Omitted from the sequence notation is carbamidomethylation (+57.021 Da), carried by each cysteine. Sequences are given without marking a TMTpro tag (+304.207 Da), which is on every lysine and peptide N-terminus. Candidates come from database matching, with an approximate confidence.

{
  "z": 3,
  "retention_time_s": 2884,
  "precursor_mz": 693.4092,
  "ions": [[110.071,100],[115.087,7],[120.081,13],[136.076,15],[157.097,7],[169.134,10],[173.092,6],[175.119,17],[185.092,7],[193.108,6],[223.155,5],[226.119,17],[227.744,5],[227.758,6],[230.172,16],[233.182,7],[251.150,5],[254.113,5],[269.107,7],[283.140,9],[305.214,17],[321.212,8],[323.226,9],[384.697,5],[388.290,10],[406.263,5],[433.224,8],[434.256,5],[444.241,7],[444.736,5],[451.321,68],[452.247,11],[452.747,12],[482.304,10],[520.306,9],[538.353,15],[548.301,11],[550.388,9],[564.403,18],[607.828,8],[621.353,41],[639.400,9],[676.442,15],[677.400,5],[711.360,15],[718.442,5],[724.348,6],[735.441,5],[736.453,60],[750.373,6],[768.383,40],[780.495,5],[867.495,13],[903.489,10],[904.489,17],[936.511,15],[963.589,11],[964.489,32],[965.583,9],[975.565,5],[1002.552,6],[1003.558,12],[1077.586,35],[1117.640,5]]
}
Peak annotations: 451.32 y1, 564.40 y2, 963.59 y6, 406.26 b1, 520.31 b2, 621.35 b3, 903.49 b6, 1002.55 b7, 305.21 whole tag
Putative IDs:
* TNTPQGVLPSSQLK	99%
Formula: C79[13C]14H158N20[15N]4O28
Theoretical neutral mass: 2077.2028 Da
Mass error: +1.4 ppm
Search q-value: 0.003
Protein: Cyclin-dependent kinase 13 (CDK13, Q14004)
Precursor neutral mass: 2077.206 Da
Order not shown by the fragments: P4-G6, P9-Q12
Another precursor seems to contribute: NEYGPVLHMPTSK/3 at m/z 694.38, with 538.35 y2, 548.30 b2, 639.40 y3, 711.36 b3, 736.45 y4, 768.38 b4, 867.50 y5, 1077.59 b7, 1117.64 y7

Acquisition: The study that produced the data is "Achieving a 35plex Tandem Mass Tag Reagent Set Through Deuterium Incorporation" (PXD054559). Origin (species): Homo sapiens. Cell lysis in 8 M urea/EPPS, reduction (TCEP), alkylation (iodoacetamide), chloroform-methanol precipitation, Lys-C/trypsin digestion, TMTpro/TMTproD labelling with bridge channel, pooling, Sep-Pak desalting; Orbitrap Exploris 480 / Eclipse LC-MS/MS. Recorded for this sample: material: cells. Cleaved with trypsin. The technique used to fragment the peptides was HCD.